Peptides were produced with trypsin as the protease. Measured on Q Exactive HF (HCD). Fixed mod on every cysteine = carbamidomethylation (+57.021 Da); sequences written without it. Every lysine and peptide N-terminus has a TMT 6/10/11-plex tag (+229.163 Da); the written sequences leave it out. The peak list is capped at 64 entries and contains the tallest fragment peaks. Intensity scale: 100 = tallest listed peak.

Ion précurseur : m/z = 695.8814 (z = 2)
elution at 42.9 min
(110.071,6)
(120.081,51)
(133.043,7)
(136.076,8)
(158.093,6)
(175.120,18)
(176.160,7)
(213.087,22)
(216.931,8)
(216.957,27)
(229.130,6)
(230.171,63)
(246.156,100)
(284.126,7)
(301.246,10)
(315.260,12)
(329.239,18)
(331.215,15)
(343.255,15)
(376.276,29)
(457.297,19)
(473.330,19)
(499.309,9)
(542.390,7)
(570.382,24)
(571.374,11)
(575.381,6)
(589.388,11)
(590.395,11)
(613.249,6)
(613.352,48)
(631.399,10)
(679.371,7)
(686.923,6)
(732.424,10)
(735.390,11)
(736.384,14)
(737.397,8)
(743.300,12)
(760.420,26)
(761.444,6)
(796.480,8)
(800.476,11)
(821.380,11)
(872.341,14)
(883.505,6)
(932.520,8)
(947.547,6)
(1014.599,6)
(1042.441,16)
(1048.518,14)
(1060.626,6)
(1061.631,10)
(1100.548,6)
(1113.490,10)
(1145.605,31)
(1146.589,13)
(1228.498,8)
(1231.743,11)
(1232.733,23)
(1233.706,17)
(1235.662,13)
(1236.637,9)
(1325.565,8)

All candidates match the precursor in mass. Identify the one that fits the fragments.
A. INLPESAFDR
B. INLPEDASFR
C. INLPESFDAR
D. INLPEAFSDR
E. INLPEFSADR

C, which is INLPESFDAR. Ion matches (b and y): 8 for A, 7 for B, 10 for C, 8 for D and 7 for E.

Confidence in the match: very strong, 99%
Fragment annotation: immonium F at 120.081 | y1-NH3 at 158.093 | y1 at 175.120 | y2-NH3 at 229.130 | whole tag at 230.171 | y2 at 246.156 | a1 at 315.260 | b1 at 343.255 | b2 at 457.297 | a3 at 542.390 | b3 at 570.382 | b5 at 796.480 | y7 at 821.380 | b6 at 883.505 | y9 at 1048.518 | b8 at 1145.605